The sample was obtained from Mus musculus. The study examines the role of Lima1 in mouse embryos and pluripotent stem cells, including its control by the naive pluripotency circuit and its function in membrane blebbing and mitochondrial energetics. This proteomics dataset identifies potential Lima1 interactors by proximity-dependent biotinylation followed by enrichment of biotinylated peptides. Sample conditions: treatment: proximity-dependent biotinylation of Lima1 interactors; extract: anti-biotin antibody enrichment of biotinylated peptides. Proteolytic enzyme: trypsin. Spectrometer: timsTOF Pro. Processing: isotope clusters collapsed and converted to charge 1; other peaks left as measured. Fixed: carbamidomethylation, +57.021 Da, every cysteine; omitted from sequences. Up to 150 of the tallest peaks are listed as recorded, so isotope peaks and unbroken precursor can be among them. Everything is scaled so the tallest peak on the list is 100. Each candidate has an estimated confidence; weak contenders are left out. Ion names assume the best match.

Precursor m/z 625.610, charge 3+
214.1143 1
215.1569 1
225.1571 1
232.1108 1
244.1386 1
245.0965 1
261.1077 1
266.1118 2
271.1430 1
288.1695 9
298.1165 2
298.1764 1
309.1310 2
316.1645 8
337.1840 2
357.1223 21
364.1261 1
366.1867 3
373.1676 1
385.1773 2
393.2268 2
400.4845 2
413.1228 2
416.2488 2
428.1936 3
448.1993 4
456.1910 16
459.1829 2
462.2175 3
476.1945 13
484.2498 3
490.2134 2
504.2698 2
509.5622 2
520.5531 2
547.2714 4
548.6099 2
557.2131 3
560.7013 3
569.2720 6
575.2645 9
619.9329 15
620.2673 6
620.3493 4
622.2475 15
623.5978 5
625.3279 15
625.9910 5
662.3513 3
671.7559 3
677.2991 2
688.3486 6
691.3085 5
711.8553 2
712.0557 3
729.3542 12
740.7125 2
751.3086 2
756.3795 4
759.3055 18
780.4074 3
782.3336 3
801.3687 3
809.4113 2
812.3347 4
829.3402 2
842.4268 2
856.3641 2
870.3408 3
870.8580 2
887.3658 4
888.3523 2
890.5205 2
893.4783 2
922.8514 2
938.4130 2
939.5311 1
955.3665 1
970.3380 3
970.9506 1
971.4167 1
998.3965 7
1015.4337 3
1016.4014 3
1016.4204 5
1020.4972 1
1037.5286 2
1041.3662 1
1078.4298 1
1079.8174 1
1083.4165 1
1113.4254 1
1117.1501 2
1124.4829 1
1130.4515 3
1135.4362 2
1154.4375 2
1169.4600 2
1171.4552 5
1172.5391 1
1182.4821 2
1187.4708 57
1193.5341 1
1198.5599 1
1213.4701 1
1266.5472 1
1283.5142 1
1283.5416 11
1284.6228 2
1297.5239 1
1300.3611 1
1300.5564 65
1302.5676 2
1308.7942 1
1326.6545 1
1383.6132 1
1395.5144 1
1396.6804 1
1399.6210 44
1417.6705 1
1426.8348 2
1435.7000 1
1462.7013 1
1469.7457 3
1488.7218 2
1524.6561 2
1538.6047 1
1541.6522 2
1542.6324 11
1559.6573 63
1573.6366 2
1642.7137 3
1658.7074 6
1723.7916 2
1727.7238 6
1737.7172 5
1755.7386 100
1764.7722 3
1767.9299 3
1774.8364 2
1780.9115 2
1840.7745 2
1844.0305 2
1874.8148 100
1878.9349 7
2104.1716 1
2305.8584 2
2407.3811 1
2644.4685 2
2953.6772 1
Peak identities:
* 462.2175 = y4
* 622.2475 = y5
* 759.3055 = y6
* 887.3658 = y7
* 1130.4515 = y9
* 1187.4708 = y10
* 1300.5564 = y11
* 1399.6210 = y12
* 1559.6573 = y13
* 520.5531 = y13(3+)
* 1658.7074 = y14
* 316.1645 = b3
* 476.1945 = b4
* 575.2645 = b5
* 688.3486 = b6
* 829.3402 = b14(2+)
* 870.3408 = y7-NH3
* 998.3965 = y8-NH3
* 1113.4254 = y9-NH3
* 557.2131 = y9-NH3(2+)
* 1169.4600 = y10-H2O
* 691.3085 = y12-H2O(2+)
* 1541.6522 = y13-H2O
* 1542.6324 = y13-NH3
* 971.4167 = b9-NH3
* 288.1695 = a3
* 448.1993 = a4
* 547.2714 = a5
* 619.9329 = precursor-NH3(3+)
* 1874.8148 = precursor
* 413.1228 = internal HCD
* 428.1936 = internal S[-18.0106]VCV
* 620.2673 = precursor-NH3(3+) M+1
Candidates: {"FS[-18.0106]VCVLGDQQHCDEAK": "85%", "none of these": "15%"}
Modified residues: dehydration on S2; Calculated mass: 1873.8087 Da; Explained intensity: 55%; Source protein: Ribosomal protein (Rpl10a, Q5XJF6); Residues: 63-78; Organism: Mus musculus; Observed mass: 1873.808 Da